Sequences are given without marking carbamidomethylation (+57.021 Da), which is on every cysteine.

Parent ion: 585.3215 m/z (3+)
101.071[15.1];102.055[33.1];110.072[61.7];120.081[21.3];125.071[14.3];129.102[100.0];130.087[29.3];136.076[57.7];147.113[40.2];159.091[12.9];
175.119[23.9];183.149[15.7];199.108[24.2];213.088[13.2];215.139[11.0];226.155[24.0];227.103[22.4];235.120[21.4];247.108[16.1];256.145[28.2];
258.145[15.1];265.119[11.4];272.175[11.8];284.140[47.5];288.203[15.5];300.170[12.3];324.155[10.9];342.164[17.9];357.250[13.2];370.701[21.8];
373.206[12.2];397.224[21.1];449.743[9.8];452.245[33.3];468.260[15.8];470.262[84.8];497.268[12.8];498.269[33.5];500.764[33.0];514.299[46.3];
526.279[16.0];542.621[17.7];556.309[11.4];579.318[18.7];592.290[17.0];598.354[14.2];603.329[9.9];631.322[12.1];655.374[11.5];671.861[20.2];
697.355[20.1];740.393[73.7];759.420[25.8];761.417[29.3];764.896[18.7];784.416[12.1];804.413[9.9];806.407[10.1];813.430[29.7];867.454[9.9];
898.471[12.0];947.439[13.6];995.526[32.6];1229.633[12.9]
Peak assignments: y1 (147.113) | y3 (373.206) | y4 (470.262) | y5 (598.354) | y6 (761.417) | y7 (898.471) | y7²⁺ (449.743) | y8 (995.526) | y8²⁺ (498.269) | y10 (1229.633) | y11²⁺ (671.861) | y12²⁺ (764.896) | y13²⁺ (813.430) | y13³⁺ (542.621) | b2 (226.155) | b6 (759.420) | b8²⁺ (497.268) | b13²⁺ (804.413) | y1-H2O (129.102) | y1-NH3 (130.087) | y2-H2O (258.145) | y4-H2O (452.245) | prec-H2O³⁺ (579.318) | internal PE-CO (199.108) | internal PE (227.103) | internal PH (235.120) | internal PW-CO (256.145) | internal WL-CO (272.175) | internal PW (284.140) | internal WL (300.170) | internal PPE (324.155) | internal PWL (397.224) | internal PWLA (468.260) | internal PHYK (526.279) | internal PWLAY (631.322) | imm(E) (102.055) | imm(H) (110.072) | imm(Y) (136.076) | imm(W) (159.091)
ID: KPWLAYPHYKPPEK
Reliability: 0.99
Mods: none
Elemental formula: C87H124N20O19
Monoisotopic mass: 1752.9352 Da
Mass error: +4.3 ppm
Matched intensity: 69%
Bond coverage: 11 of 13
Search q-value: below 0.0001
Protein: Prenylcysteine oxidase 1 (PCYOX1, Q9UHG3)
Taxon: Homo sapiens
Observed mass: 1752.943 Da

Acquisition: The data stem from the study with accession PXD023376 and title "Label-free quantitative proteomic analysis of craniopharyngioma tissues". Sample: Homo sapiens. Sample conditions: material: tumor tissue; clinical group: papillary craniopharyngioma. The peptides come from proteins digested with trypsin. Which instrument and fragmentation? Q Exactive Plus and HCD.